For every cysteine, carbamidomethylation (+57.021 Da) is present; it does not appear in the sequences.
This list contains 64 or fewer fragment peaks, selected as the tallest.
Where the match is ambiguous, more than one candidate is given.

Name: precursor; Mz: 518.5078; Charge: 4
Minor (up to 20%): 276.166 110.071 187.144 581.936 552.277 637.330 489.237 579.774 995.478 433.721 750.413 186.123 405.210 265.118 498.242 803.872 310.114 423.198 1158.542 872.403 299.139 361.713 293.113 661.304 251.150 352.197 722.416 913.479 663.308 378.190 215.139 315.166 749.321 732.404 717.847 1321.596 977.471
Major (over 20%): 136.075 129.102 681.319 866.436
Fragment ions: 276.166 y_2 +TR, 405.210 y_3 +E, 552.277 y_4 +F, 681.319 y_5 +E, 866.436 y_7 +GK, 433.721 y_7++, 995.478 y_8 +E, 498.242 y_8++, 1158.542 y_9 +Y, 579.774 y_9++, 1321.596 y_10 +Y, 661.304 y_10++, 717.847 y_11++ +L, 803.872 y_13++ +GD, 872.403 y_14++ +H, 581.936 y_14+++, 215.139 b_2 +LT, 637.330 b_6, 750.413 b_7 +L, 913.479 b_8 +Y, 663.308 y_5-H2O, 977.471 y_8-H2O, 489.237 y_8-H2O++, 732.404 b_7-H2O, 187.144 a_2, 722.416 a_7, 186.123 int(GK), 251.150 int(IH), 265.118 int(YE-CO), 293.113 int(YE), 310.114 int(HGD), 315.166 int(EGK), 352.197 int(TIH), 423.198 int(IHGD), 110.071 imm. H, 136.075 imm. Y
Candidate peptides: {"LTIHGDLYYEGKEFETR": "99%"}
Backbone bonds with an ion: 12 of 16 | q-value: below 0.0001 | Protein: Splicing factor 3B subunit 2 (SF3B2, Q13435) | Location: 584-600 | Species: Homo sapiens | Measured neutral mass: 2070.002 Da

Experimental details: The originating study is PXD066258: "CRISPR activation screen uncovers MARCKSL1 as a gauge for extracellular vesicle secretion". The sample comes from Homo sapiens. The study asks how cells balance plasma membrane budding and late endosome fusion in extracellular vesicle release, following up a CRISPRa screen that identified MARCKSL1 as a regulator of CD63 surface display. These runs are gel bands from TurboID proximity biotinylation pull-downs used to find MARCKSL1 interaction partners in human cells. Protein digestion was performed with trypsin. Acquired with HCD fragmentation.